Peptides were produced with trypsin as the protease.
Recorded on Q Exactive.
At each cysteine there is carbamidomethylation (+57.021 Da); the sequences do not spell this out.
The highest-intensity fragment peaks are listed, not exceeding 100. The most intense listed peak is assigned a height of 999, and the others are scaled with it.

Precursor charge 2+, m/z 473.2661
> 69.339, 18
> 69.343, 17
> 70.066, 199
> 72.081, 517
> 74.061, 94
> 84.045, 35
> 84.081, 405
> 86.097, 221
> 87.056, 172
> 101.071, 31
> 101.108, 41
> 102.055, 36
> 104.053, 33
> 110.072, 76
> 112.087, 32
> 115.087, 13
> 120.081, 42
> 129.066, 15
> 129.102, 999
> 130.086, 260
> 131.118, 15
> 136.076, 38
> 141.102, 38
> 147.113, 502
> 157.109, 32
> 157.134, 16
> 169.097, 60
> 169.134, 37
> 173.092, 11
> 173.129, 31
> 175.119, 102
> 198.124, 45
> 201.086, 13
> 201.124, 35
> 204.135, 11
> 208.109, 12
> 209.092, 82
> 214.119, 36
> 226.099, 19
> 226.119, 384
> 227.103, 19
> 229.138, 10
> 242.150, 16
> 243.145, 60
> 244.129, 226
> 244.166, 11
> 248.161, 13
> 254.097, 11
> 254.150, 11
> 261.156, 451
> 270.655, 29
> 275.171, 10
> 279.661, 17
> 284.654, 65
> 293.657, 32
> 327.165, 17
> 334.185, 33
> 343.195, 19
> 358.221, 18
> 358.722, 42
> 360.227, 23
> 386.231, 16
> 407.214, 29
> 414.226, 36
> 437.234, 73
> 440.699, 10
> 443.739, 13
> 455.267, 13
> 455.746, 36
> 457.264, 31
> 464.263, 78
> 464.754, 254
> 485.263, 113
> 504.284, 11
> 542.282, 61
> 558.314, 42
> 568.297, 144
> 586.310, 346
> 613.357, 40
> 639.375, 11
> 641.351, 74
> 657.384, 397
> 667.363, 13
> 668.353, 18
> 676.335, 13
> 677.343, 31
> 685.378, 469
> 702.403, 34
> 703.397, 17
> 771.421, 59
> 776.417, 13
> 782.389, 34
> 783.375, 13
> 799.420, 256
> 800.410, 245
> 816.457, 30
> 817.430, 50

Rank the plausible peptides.
* RAWATVNK | probable

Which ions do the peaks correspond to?
mz,ion
129.102,y(1)-H2O+
72.081,imm. V
147.113,y(1)+
685.378,b(6)+
261.156,y(2)+
84.081,imm. K-NH3
657.384,a(6)+
586.310,b(5)+
130.086,y(1)-NH3+
799.420,b(7)+
464.754,parent-NH3++
244.129,y(2)-NH3+
87.056,imm. N
568.297,b(5)-H2O+
485.263,b(4)+
74.061,imm. T
464.263,parent-H2O++
284.654,b(5)-H2O++
243.145,y(2)-H2O+
771.421,y(7)-H2O+
558.314,a(5)+
101.108,imm. K
214.119,int(VN)
414.226,b(3)+
201.124,int(TV)
782.389,b(7)-NH3+
334.185,b(6)-H2O++
293.657,b(5)++
112.087,imm. R-NH3
457.264,a(4)+
173.129,int(TV-CO)
360.227,y(3)+
343.195,b(6)++
668.353,b(6)-NH3+
386.231,a(3)+
667.363,b(6)-H2O+
173.092,int(AT)